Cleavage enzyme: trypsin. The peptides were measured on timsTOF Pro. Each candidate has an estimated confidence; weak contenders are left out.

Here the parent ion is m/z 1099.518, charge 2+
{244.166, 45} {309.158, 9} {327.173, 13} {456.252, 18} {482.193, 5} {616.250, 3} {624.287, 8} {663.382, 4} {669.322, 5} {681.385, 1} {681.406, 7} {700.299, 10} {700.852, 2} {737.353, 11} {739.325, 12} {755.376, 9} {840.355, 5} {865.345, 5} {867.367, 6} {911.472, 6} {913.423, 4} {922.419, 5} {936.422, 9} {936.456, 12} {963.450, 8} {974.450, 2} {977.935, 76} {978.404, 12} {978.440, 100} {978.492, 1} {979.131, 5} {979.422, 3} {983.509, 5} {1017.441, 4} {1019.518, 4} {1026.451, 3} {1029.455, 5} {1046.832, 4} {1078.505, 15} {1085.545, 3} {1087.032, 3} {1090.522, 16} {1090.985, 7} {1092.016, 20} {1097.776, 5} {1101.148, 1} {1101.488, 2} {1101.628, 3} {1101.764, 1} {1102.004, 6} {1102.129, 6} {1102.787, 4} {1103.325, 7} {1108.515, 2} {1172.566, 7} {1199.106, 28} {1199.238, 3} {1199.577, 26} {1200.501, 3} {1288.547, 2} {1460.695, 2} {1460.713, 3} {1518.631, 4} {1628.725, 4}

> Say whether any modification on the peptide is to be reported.
Yes: propionamide on C9.

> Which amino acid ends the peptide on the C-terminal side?
Lysine, symbol K.

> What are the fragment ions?
244.166 (y2), 309.158 (b4-H2O), 327.173 (b4), 456.252 (y4), 624.287 (b7), 663.382 (y6-H2O), 681.385 (y6), 700.299 (int(PAEDC(+71.04)I)), 739.325 (b8), 911.472 (y8), 936.422 (y17 2+), 963.450 (y18-NH3 2+), 977.935 (b19 2+), 978.440 (b19 2+ isotope), 1017.441 (b20-H2O 2+), 1026.451 (b10), 1085.545 (y10), 1090.522 (p-H2O 2+), 1090.985 (p-NH3 2+), 1172.566 (y11), 1200.501 (b12)

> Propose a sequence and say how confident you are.
PASAPAEDC(+71.04)ISSSTEPKPDPK (prob. 0.99)

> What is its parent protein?
Cytoskeleton-associated protein 5 (CKAP5, Q14008), residues 1105 to 1125.

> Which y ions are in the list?
y2, y4, y6, y8, y10, y11 and y17.

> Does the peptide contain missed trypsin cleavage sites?
There are none.

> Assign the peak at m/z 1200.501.
m/z 1200.501: b12, the first 12 residues (PASAPAEDCISS), charge 1+.